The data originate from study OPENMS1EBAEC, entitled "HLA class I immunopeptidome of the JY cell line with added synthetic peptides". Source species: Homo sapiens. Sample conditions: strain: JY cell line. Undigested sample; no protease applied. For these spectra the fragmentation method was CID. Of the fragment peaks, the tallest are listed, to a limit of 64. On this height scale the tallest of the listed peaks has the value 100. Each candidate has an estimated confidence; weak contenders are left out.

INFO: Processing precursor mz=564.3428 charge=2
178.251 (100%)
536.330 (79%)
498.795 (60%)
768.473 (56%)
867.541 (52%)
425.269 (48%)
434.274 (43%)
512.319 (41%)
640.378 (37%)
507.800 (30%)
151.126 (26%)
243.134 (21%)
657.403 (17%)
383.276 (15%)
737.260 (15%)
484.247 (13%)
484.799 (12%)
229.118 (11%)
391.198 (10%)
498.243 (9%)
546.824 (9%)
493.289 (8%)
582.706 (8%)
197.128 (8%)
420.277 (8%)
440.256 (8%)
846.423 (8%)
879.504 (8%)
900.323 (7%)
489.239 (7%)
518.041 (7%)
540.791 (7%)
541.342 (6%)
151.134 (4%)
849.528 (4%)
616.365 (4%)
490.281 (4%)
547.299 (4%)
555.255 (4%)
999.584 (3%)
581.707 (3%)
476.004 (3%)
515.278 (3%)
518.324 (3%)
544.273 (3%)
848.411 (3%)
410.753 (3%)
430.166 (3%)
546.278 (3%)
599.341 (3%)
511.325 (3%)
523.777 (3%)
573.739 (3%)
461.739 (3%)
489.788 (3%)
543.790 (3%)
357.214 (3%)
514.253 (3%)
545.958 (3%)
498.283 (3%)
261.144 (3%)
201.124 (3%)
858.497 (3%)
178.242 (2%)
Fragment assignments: y2 +EL 261.144 | y5 +QKV 616.365 | y7 +LE 858.497 | b3 +RLL 383.276 | b4 +E 512.319 | b5 +Q 640.378 | b6 +K 768.473 | b7 +V 867.541 | b7++ 434.274 | b8++ +E 498.795 | y2-H2O 243.134 | y5-NH3 599.341 | b7-H2O 849.528 | b7-H2O++ 425.269 | b8-H2O++ 489.788 | b8-NH3++ 490.281 | int VE-CO 201.124 | int VE 229.118 | int KVE 357.214
Putative peptide: RLLEQKVEL
Confidence in the match: 0.99
Molecular formula: C50H90N14O15 | Calculated monoisotopic mass: 1126.6710 Da | Precursor error: +0.0 ppm | Protein: Pinin (PNN, Q9H307) | Residues: 207-215 | Species: Homo sapiens | Residues the ladder does not order: R1-L2